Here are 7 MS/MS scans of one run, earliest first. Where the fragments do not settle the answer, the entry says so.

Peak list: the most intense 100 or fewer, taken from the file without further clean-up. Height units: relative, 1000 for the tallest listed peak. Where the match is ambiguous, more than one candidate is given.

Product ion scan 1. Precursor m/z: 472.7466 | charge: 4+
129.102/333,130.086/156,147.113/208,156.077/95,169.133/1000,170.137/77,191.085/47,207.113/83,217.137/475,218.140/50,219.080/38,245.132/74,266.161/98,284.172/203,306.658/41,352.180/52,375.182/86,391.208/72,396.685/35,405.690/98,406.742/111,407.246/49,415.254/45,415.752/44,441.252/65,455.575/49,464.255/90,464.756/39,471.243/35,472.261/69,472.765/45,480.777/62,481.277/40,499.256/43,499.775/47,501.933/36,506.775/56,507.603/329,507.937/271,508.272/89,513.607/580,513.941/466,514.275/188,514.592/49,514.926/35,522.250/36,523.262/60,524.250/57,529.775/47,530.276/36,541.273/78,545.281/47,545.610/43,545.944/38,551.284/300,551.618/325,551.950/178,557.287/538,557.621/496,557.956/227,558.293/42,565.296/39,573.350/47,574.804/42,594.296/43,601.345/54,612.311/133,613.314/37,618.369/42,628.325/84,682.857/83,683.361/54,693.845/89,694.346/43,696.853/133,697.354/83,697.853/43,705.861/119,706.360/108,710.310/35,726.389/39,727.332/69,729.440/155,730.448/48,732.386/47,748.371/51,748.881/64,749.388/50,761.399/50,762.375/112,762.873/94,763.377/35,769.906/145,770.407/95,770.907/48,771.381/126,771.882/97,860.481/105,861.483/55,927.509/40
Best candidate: LMSFRPIK(+57.02)MDAQEHK
Estimated confidence: about even, 45%
Competing matches: LMSFRPIKM(+57.02)DAQEHK [less likely, 30%]
The fragments leave the site open.
What each peak is (first sequence):
217.14 → a2
129.10 → y1-H2O
147.11 → y1
284.17 → y2
130.09 → y1-NH3
696.85 → y11-NH3++
612.31 → y5
266.16 → y2-H2O
697.35 → y11-NH3++ iso1
207.11 → y3++
541.27 → y4
245.13 → b2
391.21 → int. SFR
727.33 → y6
523.26 → y4-H2O
524.25 → y4-NH3
218.14 → a2 iso1
732.39 → b6
594.30 → y5-H2O
697.85 → y11-NH3++ iso2
306.66 → y5++
613.31 → y5 iso1
522.25 → y8++
710.31 → y6-NH3

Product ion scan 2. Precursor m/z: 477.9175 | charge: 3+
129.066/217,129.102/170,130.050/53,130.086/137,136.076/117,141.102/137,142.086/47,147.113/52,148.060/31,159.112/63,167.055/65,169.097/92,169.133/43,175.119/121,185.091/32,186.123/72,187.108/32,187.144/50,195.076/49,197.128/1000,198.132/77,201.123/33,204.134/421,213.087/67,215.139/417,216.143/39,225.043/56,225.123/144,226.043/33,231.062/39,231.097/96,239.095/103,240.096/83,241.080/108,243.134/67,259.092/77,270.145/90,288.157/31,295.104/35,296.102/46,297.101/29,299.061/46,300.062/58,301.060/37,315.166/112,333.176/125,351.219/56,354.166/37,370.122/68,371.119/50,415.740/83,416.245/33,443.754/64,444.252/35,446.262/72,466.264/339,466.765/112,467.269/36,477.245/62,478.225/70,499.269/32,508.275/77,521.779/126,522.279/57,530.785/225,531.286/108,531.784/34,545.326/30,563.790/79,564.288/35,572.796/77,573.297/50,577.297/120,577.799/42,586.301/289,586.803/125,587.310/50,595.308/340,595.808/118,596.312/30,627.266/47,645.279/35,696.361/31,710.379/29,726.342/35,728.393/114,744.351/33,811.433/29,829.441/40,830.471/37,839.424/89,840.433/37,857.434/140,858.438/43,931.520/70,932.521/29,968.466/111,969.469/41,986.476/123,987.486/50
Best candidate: EIEETERVLE(+57.02)K
Estimated confidence: about even, 55%
Competing matches: EIEETERVLEK(+57.02) [less likely, 20%]
The fragments leave the site open.
What each peak is (first sequence):
215.14 → a2
595.31 → y9++
466.26 → y7++
586.30 → y9-H2O++
530.79 → y8++
129.10 → y1-H2O
225.12 → b2-H2O
130.09 → y1-NH3
521.78 → y8-H2O++
333.18 → y2
586.80 → y9-H2O++ iso1
986.48 → b8
595.81 → y9++ iso1
466.77 → y7++ iso1
315.17 → y2-H2O
968.47 → b8-H2O
531.29 → y8++ iso1
415.74 → y6++
446.26 → y3
931.52 → y7
243.13 → b2
522.28 → y8-H2O++ iso1
351.22 → y5++
147.11 → y1
987.49 → b8 iso1
587.31 → y9-H2O++ iso2
969.47 → b8-H2O iso1
216.14 → a2 iso1
354.17 → b3-H2O
830.47 → y6
467.27 → y7++ iso2
531.78 → y8++ iso2
416.25 → y6++ iso1
545.33 → y4
596.31 → y9++ iso2
932.52 → y7 iso1

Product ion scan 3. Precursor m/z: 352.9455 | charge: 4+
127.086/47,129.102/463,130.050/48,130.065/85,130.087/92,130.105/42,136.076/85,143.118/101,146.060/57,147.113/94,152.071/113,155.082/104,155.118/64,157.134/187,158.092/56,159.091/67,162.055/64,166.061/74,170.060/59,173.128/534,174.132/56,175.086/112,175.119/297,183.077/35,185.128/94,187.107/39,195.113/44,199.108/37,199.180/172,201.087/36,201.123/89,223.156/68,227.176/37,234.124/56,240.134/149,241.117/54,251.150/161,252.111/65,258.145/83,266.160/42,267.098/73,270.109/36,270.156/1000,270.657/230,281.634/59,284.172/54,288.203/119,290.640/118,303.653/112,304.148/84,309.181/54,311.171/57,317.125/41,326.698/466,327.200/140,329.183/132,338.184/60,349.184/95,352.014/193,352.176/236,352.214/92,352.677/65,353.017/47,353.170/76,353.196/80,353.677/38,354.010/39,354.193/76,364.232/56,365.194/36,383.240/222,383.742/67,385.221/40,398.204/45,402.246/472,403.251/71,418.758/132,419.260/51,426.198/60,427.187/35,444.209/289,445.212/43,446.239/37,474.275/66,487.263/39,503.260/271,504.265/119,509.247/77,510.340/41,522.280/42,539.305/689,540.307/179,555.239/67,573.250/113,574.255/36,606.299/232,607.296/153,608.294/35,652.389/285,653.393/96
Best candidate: KEADEALLHNLR
Estimated confidence: almost certain, 99%
Competing matches: none close
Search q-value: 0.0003
Source protein: Filensin (BFSP1, Q12934)
What each peak is:
270.16 → y4++
539.31 → y4
402.25 → y3
326.70 → y5++
175.12 → y1
444.21 → b4
652.39 → y5
270.66 → y4++ iso1
383.24 → y6++
157.13 → int. AL-CO
540.31 → y4 iso1
199.18 → int. LL-CO
251.15 → int. LH
240.13 → b2-H2O
327.20 → y5++ iso1
329.18 → b3
418.76 → y7++
288.20 → y2
573.25 → b5
653.39 → y5 iso1
185.13 → int. AL
258.15 → b2
403.25 → y3 iso1
223.16 → int. LH-CO
555.24 → b5-H2O
383.74 → y6++ iso1
474.28 → y8-H2O++
252.11 → int. HN
426.20 → b4-H2O
311.17 → b3-H2O
158.09 → y1-NH3
364.23 → int. LLH
241.12 → b2-NH3
419.26 → y7++ iso1
445.21 → b4 iso1
522.28 → y4-NH3
385.22 → y3-NH3
227.18 → int. LL
365.19 → int. LHN
201.09 → int. EA
574.26 → b5 iso1
427.19 → b4-NH3
183.08 → int. EA-H2O

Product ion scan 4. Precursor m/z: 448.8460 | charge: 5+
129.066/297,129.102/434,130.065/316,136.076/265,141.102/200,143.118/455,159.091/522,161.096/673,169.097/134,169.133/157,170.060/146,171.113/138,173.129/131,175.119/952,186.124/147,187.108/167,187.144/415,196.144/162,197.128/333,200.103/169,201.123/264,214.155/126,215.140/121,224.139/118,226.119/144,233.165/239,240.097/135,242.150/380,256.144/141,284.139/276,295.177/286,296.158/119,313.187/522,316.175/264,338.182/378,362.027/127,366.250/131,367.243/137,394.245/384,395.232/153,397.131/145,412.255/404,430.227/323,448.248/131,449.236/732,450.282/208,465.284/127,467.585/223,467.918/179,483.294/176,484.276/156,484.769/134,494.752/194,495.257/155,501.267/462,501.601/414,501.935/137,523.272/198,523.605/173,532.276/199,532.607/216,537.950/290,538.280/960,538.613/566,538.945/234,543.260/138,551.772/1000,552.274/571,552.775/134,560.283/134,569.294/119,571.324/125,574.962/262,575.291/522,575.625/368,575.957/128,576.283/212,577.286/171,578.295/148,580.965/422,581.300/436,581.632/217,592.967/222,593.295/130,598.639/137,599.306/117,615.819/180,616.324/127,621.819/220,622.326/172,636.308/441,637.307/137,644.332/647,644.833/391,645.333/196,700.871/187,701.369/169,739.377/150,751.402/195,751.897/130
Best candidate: QLAVAQQTLK(+57.02)NELDRYHR
Estimated confidence: highly likely, 90%
Competing matches: none close
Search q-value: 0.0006
Source protein: Filensin (BFSP1, Q12934)
What each peak is:
551.77 → y8++
175.12 → y1
644.33 → y9++
552.27 → y8++ iso1
313.19 → b3
501.27 → y11+++
501.60 → y11+++ iso1
412.26 → b4
644.83 → y9++ iso1
394.25 → b4-H2O
242.15 → b2
430.23 → y6++
295.18 → b3-H2O
136.08 → Imm-Y
316.18 → y4++
467.59 → y10+++
645.33 → y9++ iso2
751.40 → y11++
494.75 → y7++
700.87 → y10++
467.92 → y10+++ iso1
483.29 → b5
701.37 → y10++ iso1
495.26 → y7++ iso1
395.23 → b4-NH3
543.26 → y8-NH3++
501.94 → y11+++ iso2
552.78 → y8++ iso2
751.90 → y11++ iso1
465.28 → b5-H2O
214.16 → a2
296.16 → b3-NH3
224.14 → b2-H2O

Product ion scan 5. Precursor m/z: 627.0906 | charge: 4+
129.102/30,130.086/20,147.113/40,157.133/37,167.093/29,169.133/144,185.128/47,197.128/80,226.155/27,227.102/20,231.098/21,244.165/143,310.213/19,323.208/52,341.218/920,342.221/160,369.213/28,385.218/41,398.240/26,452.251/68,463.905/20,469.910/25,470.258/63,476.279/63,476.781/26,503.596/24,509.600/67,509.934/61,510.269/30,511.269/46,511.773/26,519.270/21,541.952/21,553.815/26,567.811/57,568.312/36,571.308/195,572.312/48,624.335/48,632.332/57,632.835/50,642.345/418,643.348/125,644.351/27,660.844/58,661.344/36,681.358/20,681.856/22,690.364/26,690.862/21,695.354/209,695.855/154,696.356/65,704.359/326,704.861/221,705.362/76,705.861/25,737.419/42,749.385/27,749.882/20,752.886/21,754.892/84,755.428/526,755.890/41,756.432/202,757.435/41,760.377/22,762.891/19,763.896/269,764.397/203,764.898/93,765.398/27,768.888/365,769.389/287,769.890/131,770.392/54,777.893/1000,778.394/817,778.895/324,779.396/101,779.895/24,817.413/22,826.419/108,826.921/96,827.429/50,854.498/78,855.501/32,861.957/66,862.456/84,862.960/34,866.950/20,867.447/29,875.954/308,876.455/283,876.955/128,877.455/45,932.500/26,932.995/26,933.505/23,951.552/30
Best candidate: LRDK(+57.02)QWHLEGSFPVLATEPPK
Estimated confidence: about even, 55%
Competing matches: LRDKQWH(+57.02)LEGSFPVLATEPPK [less likely, 15%]
The fragments leave the site open.
What each peak is (first sequence):
777.89 → b12++
341.22 → y3
778.39 → b12++ iso1
755.43 → y7
642.35 → y6
768.89 → b12-H2O++
704.36 → b11++
778.90 → b12++ iso2
875.95 → b14++
769.39 → b12-H2O++ iso1
876.46 → b14++ iso1
704.86 → b11++ iso1
695.35 → b11-H2O++
756.43 → y7 iso1
571.31 → y5
342.22 → y3 iso1
695.86 → b11-H2O++ iso1
169.13 → int. PV-CO
244.17 → y2
769.89 → b12-H2O++ iso2
876.96 → b14++ iso2
643.35 → y6 iso1
826.42 → b13++
779.40 → b12++ iso3
826.92 → b13++ iso1
197.13 → int. PV
854.50 → y8
705.36 → b11++ iso2
452.25 → y4-H2O
696.36 → b11-H2O++ iso2
476.28 → y9++
470.26 → y4
660.84 → b10++
632.33 → b9++
567.81 → b8++
770.39 → b12-H2O++ iso3
323.21 → y3-H2O
827.43 → b13++ iso2
632.84 → b9++ iso1
572.31 → y5 iso1
624.34 → y6-H2O
185.13 → int. LA
511.27 → b7++
877.46 → b14++ iso3
737.42 → y7-H2O
757.44 → y7 iso2
385.22 → b3
147.11 → y1
157.13 → int. LA-CO
568.31 → b8++ iso1
661.34 → b10++ iso1
855.50 → y8 iso1
129.10 → y1-H2O
951.55 → y9
867.45 → b6-NH3
369.21 → y7-H2O++
644.35 → y6 iso2
226.16 → y2-H2O
476.78 → y9++ iso1
932.50 → b15++
933.00 → b15++ iso1
511.77 → b7++ iso1
705.86 → b11++ iso3
469.91 → b11+++
933.51 → b15++ iso2
817.41 → b13-H2O++
231.10 → int. TE
130.09 → y1-NH3
866.95 → b14-H2O++
227.10 → int. EP
310.21 → int. PVL

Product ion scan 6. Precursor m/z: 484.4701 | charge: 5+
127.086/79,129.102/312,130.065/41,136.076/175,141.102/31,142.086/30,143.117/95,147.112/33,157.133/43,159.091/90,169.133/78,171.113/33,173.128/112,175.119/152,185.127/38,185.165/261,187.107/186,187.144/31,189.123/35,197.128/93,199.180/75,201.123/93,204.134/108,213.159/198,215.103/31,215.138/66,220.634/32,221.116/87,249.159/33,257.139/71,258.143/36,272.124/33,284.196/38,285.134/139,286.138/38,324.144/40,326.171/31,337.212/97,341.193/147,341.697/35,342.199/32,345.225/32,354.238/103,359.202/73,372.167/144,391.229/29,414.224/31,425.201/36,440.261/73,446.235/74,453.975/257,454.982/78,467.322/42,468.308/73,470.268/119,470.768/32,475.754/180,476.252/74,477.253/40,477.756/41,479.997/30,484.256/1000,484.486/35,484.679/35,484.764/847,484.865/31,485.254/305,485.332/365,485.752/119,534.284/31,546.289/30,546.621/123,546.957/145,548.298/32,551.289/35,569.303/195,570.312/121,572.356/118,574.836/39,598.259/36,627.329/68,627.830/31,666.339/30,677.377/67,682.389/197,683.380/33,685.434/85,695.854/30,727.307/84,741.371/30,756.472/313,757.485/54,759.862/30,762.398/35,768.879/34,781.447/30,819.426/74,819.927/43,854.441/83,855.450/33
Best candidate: HFSPEELKVK(+58.01)VLGDVIEVHGK
Estimated confidence: about even, 45%
Competing matches: HFSPEELK(+58.01)VKVLGDVIEVHGK [less likely, 30%]
The fragments leave the site open.
What each peak is (first sequence):
129.10 → y1-H2O
682.39 → y6
569.30 → y5
187.11 → y2-NH3
341.19 → y3
546.96 → b14+++ iso1
372.17 → b3
285.13 → b2
546.62 → b14+++
204.13 → y2
727.31 → b6
819.43 → b14++
440.26 → y4
257.14 → a2
627.33 → b10++
819.93 → b14++ iso1
286.14 → int. LGD
598.26 → b5
551.29 → y5-H2O
272.12 → int. GDV
147.11 → y1
220.63 → y4++
342.20 → int. VIE
627.83 → b10++ iso1
534.28 → b9++
781.45 → y7
391.23 → y7++

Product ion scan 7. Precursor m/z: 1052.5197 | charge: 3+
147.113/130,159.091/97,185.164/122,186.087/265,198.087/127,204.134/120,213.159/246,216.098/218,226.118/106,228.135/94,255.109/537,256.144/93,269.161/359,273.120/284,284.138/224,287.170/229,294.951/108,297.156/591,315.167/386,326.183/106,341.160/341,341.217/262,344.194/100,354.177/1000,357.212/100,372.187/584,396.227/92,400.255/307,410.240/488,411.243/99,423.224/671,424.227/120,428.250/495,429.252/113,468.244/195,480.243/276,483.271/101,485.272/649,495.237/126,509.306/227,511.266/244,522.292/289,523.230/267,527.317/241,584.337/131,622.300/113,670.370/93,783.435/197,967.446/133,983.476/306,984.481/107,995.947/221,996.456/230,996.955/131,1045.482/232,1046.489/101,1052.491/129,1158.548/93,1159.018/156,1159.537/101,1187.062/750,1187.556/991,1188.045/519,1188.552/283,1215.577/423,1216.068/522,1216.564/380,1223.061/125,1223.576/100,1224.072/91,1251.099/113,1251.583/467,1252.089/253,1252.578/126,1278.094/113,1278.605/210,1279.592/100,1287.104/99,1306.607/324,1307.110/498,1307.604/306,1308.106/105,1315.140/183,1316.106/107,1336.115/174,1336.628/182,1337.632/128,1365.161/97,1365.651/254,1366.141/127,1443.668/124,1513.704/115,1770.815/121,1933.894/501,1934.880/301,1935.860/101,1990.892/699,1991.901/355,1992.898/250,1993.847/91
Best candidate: AGSVLVQAGPWVGYEQANC(+57.02)K(+57.02)GEQFVFEK
Estimated confidence: more likely than not, 65%
Competing matches: AGSVLVQAGPWVGYEQANC(+57.02)KGE(+57.02)QFVFEK [less likely, 5%]
The fragments leave the site open.
What each peak is (first sequence):
354.18 → int. QAGP
1187.56 → y19++ iso1
1187.06 → y19++
1990.89 → y16
423.22 → y3
297.16 → b4-H2O
372.19 → int. K(+57.02)GE
1933.89 → y15
1307.11 → y22-NH3++ iso1
428.25 → b5
410.24 → b5-H2O
1215.58 → y20++
315.17 → b4
1991.90 → y16 iso1
341.16 → int. GPW
1306.61 → y22-NH3++
400.26 → a5
1307.60 → y22-NH3++ iso2
983.48 → y8
522.29 → y4
186.09 → int. AN
341.22 → int. LVQ
1992.90 → y16 iso2
213.16 → int. VL
527.32 → b6
1045.48 → y17++
996.46 → y16++ iso1
287.17 → a4
509.31 → b6-H2O
284.14 → int. PW
995.95 → y16++
216.10 → b3
783.44 → b9
967.45 → y15++
996.96 → y16++ iso2
147.11 → y1
198.09 → b3-H2O
185.16 → int. VL-CO
1770.82 → y14
424.23 → y3 iso1
1513.70 → y12
1251.10 → y21++
429.25 → b5 iso1
984.48 → y8 iso1
226.12 → int. AGP
326.18 → y5-H2O++
1308.11 → y22-NH3++ iso3
357.21 → int. GSVL
411.24 → b5-H2O iso1
159.09 → Imm-W
228.14 → int. VQ
256.14 → int. PW-CO

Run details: The sample was obtained from Homo sapiens. Recorded for this sample: material: lens fiber cells; extract: urea-insoluble fraction; lens region: cortex. Proteins were subjected to digestion with trypsin. Acquisition: HCD on Q Exactive.